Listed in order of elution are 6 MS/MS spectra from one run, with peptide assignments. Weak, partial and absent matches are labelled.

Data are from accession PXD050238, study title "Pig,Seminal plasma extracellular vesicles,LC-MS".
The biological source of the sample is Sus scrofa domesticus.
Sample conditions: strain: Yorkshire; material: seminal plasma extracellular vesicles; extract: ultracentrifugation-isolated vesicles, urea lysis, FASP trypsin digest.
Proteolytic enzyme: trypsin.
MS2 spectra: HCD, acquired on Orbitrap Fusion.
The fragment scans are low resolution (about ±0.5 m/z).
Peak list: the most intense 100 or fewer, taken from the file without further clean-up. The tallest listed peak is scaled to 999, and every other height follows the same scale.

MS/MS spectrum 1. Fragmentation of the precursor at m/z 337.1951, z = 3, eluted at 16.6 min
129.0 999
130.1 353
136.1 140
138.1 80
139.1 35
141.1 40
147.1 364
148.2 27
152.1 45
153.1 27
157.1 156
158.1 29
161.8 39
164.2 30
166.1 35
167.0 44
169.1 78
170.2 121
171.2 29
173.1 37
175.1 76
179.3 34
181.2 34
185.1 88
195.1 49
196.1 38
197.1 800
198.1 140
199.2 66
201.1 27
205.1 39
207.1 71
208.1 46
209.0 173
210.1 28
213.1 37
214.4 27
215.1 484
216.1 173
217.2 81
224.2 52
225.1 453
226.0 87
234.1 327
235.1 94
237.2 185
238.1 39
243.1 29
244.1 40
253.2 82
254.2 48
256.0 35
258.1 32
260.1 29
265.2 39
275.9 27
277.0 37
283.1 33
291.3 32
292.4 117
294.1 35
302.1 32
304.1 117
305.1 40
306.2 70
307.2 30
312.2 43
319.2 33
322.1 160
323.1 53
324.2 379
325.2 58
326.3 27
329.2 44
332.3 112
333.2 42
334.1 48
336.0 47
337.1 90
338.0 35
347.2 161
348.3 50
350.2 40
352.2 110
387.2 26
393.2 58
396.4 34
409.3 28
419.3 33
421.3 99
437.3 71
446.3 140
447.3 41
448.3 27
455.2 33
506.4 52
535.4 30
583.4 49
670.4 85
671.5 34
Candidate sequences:
- EIPSHVLSK [good]
Assigned peaks: 129.0 [y1-H2O], 147.1 [y1], 215.1 [a2], 225.1 [b2-H2O], 234.1 [y2], 243.1 [b2], 292.4 [y5++], 322.1 [b3-H2O], 332.3 [b6++], 347.2 [y3], 446.3 [y4], 447.3 [y4 13C], 583.4 [y5], 670.4 [y6], 671.5 [y6 13C]

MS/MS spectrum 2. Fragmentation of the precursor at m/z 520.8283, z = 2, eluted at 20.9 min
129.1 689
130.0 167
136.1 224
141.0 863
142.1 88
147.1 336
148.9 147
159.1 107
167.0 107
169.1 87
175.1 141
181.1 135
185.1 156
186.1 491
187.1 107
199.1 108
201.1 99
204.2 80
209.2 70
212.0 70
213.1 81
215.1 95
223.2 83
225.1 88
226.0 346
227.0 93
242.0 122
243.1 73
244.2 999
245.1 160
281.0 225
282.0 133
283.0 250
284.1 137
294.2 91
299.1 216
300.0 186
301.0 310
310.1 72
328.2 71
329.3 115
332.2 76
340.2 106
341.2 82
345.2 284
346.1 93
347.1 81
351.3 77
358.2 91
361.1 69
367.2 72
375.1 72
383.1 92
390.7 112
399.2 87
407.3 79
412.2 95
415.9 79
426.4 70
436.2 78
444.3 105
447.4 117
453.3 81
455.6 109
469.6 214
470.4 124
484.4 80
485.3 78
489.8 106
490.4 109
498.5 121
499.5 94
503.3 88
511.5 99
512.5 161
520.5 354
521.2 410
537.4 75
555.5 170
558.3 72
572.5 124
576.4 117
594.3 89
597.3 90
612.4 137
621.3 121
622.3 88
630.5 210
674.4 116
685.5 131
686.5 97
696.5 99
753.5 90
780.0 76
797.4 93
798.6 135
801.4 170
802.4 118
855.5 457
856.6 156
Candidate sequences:
- KVIAALSNPK [fair]
Assigned peaks: 129.1 [y1-H2O], 147.1 [y1], 226.0 [y2-H2O], 244.2 [y2], 340.2 [y3-H2O], 358.2 [y3], 407.3 [y8++], 412.2 [b4], 558.3 [y5], 797.4 [b8]

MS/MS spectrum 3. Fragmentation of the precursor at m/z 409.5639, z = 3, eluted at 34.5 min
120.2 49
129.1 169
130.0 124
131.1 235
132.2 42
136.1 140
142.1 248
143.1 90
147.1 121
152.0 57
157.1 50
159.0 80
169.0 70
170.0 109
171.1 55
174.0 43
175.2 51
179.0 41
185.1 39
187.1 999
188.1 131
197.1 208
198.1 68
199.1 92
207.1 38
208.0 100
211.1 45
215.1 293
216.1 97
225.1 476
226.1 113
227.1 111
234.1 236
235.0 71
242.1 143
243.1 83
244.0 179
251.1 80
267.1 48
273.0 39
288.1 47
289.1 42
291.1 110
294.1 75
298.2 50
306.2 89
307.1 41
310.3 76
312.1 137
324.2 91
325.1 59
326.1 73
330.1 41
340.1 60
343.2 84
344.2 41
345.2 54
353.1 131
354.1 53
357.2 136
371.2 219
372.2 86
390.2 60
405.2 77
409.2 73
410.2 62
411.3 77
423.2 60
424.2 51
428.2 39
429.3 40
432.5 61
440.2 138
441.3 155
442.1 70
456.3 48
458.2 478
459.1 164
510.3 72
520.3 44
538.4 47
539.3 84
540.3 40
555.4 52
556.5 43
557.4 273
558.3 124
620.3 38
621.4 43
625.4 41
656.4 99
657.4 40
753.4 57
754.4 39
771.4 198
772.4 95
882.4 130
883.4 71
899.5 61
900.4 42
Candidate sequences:
- ITLQDVVSHSK [firm]
Assigned peaks: 129.1 [y1-H2O], 147.1 [y1], 187.1 [a2], 197.1 [b2-H2O], 215.1 [b2], 234.1 [y2], 371.2 [y3], 440.2 [y4-H2O], 441.3 [y8-H2O++ or y4-NH3], 456.3 [b4], 458.2 [y4], 459.1 [y4 13C], 539.3 [y5-H2O], 540.3 [y5-H2O 13C], 557.4 [y5 or y10++], 656.4 [y6], 657.4 [y6 13C], 771.4 [y7], 772.4 [y7 13C], 882.4 [y8-NH3], 883.4 [y8-NH3 13C], 899.5 [y8], 900.4 [y8 13C]

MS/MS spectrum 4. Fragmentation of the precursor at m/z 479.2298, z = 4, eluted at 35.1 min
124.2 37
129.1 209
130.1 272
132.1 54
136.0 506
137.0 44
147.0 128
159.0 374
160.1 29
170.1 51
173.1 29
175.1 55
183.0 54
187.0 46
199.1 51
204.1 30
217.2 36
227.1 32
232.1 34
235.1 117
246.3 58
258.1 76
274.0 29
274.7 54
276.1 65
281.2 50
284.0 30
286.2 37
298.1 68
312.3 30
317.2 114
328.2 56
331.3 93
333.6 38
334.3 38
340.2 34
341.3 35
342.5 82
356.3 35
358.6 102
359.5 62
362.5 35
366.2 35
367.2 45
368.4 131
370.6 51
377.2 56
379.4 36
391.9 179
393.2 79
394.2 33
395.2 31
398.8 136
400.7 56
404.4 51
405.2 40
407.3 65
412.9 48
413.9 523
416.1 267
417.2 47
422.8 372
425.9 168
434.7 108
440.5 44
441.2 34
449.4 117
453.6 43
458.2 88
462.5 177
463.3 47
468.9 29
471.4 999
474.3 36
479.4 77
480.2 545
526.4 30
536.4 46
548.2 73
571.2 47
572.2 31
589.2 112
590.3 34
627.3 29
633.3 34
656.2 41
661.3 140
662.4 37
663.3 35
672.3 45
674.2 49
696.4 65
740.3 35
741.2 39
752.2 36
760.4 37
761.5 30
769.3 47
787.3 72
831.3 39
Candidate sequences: no confident match

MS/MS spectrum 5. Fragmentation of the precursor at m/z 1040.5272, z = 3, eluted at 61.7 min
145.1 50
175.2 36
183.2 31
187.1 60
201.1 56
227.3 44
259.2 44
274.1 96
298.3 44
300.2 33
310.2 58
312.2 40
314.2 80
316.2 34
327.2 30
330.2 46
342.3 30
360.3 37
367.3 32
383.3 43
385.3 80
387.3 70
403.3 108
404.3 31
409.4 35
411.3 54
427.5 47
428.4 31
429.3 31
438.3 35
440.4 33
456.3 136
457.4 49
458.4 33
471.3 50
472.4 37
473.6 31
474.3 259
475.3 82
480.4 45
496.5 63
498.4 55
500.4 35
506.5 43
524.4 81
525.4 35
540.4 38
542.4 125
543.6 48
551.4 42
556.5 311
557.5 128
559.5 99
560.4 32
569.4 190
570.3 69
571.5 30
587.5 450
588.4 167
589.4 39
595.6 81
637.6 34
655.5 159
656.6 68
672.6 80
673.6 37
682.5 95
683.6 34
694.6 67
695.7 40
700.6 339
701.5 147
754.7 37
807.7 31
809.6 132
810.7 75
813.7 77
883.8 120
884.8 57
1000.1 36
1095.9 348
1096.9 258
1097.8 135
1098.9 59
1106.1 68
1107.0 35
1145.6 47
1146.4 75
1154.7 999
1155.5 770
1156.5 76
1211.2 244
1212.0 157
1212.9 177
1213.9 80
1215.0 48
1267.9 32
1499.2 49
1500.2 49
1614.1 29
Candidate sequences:
- SGEEALIIPPDTIAVDC[+57.0215]KDPDEVVPVGQR [firm]
Assigned peaks: 175.2 [y1], 360.3 [y3], 385.3 [b4-H2O], 403.3 [b4], 404.3 [b4 13C], 456.3 [b5-H2O], 457.4 [b5-H2O 13C], 474.3 [b5], 475.3 [b5 13C], 556.5 [y5], 557.5 [y5 13C], 559.5 [a6], 569.4 [b6-H2O], 570.3 [b6-H2O 13C], 587.5 [b6], 588.4 [b6 13C], 595.6 [y16+++], 637.6 [y6-H2O], 655.5 [y6], 656.6 [y6 13C], 672.6 [a7], 682.5 [b7-H2O], 683.6 [b7-H2O 13C], 700.6 [b7], 701.5 [b7 13C], 754.7 [y7], 813.7 [b8], 883.8 [y8 or y16-H2O++], 1095.9 [y10], 1096.9 [y10 13C]

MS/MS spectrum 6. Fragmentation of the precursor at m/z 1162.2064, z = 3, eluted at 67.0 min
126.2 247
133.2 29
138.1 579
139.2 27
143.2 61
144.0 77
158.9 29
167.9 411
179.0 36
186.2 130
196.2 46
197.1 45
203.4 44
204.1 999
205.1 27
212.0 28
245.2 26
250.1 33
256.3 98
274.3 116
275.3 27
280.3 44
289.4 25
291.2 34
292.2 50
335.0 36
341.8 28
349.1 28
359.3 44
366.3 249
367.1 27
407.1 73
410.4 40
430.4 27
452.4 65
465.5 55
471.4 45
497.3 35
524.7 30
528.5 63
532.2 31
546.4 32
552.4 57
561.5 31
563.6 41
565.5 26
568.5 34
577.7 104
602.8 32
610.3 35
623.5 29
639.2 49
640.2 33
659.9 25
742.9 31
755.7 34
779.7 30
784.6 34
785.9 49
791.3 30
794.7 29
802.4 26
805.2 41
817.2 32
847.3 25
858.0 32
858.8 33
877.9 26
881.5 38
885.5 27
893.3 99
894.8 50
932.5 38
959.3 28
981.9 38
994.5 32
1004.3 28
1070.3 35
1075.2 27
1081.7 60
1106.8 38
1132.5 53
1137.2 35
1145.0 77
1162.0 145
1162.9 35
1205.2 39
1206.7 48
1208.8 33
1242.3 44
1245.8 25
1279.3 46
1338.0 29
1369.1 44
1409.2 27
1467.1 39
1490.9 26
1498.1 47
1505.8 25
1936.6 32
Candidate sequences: unidentified